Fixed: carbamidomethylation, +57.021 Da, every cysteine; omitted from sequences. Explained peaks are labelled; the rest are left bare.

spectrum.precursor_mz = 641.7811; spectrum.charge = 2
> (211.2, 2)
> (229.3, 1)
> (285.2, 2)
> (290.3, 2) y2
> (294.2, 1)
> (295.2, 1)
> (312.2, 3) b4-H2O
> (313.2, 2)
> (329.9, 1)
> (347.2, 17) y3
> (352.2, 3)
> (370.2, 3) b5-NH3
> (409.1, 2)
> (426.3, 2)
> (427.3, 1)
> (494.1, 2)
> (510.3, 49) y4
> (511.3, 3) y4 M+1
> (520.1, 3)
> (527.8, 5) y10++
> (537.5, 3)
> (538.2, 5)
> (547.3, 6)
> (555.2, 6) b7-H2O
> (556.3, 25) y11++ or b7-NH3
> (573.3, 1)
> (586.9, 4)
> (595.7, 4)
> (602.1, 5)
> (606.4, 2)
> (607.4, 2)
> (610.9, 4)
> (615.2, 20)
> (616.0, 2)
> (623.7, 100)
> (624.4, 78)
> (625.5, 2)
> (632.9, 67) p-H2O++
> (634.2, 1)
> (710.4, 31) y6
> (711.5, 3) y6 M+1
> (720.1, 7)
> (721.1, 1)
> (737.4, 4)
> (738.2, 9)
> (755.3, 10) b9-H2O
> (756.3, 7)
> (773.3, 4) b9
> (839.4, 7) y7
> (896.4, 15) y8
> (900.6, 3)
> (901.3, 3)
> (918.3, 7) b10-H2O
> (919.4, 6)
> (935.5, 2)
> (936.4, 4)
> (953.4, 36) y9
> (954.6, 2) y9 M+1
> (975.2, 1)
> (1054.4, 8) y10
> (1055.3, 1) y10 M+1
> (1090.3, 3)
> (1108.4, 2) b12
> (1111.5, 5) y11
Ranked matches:
  GNGTGGESIYGDR (prob. 99%)
Modified residues: none
Elemental formula: C51H79N17O22
Calculated mass: 1281.5586 Da
Mass error: -8.5 ppm

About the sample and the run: organism=Oryza sativa. Conditions of this sample: material: undifferentiated cultured cells; extract: tryptic digest; fraction: IEF fraction 1. Proteins were digested with trypsin. Instrument used: LTQ Orbitrap. Fragment m/z values are accurate only to about 0.5.